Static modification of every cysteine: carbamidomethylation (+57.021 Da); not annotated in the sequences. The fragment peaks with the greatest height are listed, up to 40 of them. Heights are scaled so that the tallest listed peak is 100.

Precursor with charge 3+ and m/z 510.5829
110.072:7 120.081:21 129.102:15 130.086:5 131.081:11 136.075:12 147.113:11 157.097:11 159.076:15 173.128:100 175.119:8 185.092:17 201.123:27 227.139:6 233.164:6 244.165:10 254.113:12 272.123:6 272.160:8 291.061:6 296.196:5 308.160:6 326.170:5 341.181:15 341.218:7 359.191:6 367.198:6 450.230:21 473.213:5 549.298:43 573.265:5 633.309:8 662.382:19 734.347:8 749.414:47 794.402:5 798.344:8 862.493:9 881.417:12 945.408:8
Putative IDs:
  SISPSIFGGM[+15.9949]DM[+15.9949]KK (strong)
Monoisotopic mass: 1528.7266 Da
Matched intensity: 45%
Bonds covered: 5 of 13
Taxon: Mus musculus
Neutral mass: 1528.727 Da
Residues the ladder does not order: S1-I2, S3-P4, S5-I6, G8-K13
Fragment ions: {"imm F": 120.081, "y1-H2O": 129.102, "y1-NH3": 130.086, "y1": 147.113, "a2": 173.128, "b2": 201.123, "SPS-H2O internal": 254.113, "SPS internal": 272.123, "b4-H2O": 367.198, "y8 2+": 473.213, "y10 2+": 573.265, "y7-CH4SO": 734.347, "y7": 798.344, "y8-CH4SO": 881.417, "y8": 945.408}

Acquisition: The sample was obtained from Mus musculus. Recorded for this sample: strain: E14 mouse embryonic stem cells; material: cell lysate; genotype: stable expression of human PADI4; extract: cyclic peptide pull-down. Proteins were proteolysed with trypsin. Tandem mass spectra were obtained on Q Exactive by means of HCD fragmentation.